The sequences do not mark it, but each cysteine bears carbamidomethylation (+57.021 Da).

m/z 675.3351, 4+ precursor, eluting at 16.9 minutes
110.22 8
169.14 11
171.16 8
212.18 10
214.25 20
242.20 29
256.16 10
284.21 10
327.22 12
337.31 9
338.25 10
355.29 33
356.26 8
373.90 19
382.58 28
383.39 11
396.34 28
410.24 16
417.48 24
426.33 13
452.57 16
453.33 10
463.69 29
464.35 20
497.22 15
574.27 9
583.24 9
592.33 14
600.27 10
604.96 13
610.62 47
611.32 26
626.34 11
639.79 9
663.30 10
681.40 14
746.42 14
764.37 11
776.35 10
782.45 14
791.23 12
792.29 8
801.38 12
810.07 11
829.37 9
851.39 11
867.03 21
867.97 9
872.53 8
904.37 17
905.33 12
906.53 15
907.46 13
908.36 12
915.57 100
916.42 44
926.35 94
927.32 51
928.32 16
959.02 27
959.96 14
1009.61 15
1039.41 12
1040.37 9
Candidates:
1. QLLPASATSPNQENAHLPGGDQSTHK (confidence 99%)
Calculated monoisotopic mass: 2697.3107 Da
Backbone bonds with an ion: 12 of 25
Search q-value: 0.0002
From protein: Protein suppressor of sable (su(sable), P22293)
Residues: 713-738
Species: Drosophila melanogaster
Order not shown by the fragments: Q1-L2, P4-A7, Q12-H16, G19-D21, Q22-T24, H25-K26
Labelled peaks: 284.21 y(2), 600.27 y(5), 829.37 y(8), 926.35 y(9), 1039.41 y(10), 810.07 y(15)²⁺, 867.03 y(16)²⁺, 915.57 y(17)²⁺, 959.02 y(18)²⁺, 1009.61 y(19)²⁺, 242.20 b(2), 355.29 b(3), 782.45 b(8), 337.31 b(3)-H2O, 338.25 b(3)-NH3, 592.33 b(6)-H2O, 214.25 a(2), 327.22 a(3), 610.62 b(6) or y(17)³⁺, 681.40 b(7) or y(13)²⁺, 110.22 imm(H), 356.26 b(3)+i, 927.32 y(9)+i, 1040.37 y(10)+i

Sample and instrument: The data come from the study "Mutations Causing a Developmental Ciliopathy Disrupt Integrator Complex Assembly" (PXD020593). Species in the dataset: Drosophila melanogaster and Homo sapiens. Protease: trypsin. These spectra were measured on Orbitrap Fusion. Expect fragment mass errors of up to 0.5 m/z.